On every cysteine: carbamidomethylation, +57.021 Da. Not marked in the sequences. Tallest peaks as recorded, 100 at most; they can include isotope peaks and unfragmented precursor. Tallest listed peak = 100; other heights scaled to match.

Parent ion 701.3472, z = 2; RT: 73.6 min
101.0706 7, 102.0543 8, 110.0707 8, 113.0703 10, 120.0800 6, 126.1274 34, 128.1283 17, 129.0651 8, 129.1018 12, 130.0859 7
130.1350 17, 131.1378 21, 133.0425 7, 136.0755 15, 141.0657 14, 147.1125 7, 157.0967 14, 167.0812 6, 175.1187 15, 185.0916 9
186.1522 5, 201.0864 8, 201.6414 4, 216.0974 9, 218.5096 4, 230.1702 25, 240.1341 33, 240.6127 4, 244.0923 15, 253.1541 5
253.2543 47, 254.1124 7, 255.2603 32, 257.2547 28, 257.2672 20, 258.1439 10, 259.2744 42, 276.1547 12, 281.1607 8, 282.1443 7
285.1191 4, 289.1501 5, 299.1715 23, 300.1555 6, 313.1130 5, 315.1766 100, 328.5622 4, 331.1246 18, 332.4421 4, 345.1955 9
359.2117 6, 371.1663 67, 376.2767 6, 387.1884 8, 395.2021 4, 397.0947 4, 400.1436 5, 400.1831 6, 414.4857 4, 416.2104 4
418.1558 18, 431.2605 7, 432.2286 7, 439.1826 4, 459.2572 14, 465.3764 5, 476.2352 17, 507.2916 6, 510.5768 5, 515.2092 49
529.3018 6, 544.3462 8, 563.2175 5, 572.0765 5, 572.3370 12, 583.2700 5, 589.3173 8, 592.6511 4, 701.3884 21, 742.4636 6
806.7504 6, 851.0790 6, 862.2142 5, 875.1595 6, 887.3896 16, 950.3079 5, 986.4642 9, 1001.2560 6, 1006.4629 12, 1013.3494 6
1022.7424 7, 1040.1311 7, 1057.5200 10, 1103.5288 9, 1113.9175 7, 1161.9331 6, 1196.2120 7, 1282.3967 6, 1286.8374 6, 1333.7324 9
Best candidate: NALPSSQDIAEEK
Probability correct: 0.90
Modified residues: none
Formula: C58H96N16O24
Monoisotopic mass: 1400.6783 Da
Backbone bonds with an ion: 6 of 12
Protein: Thymosin beta (MGAL_10B004180, A0A8B6DFA7)
Position in protein: 225-237
Protein's organism: Mytilus galloprovincialis
Observed mass: 1400.680 Da
Stretches of unproven order: N1-L3, S5-D8, A10-E11
Labelled peaks:
imm(Q)	101.0706
imm(E)	102.0543
y1-H2O	129.1018
y1-NH3	130.0859
y1	147.1125
y2-H2O	258.1439
y2	276.1547
b3-H2O	281.1607
b3-NH3	282.1443
b3	299.1715
y3-H2O	387.1884
y4	476.2352
y5	589.3173
y9	1006.4629
y10	1103.5288

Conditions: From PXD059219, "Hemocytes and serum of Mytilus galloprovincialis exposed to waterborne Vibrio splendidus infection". The sample under study is from Mytilus galloprovincialis. Mediterranean mussels were challenged with waterborne Vibrio splendidus for 24 hours and hemolymph proteomes were compared with unchallenged controls. Hemocytes and serum were analysed separately, each as a TMT 10-plex of 5 control and 5 infected pools, fractionated into 8 high-pH fractions. Conditions of this sample: run type: fraction series; material: hemocytes; tmt mix: 5 control and 5 Vibrio splendidus infected pools; fraction: high pH fraction 1. For digestion, trypsin was used. The mass spectrometer used for acquisition was LTQ Orbitrap Elite.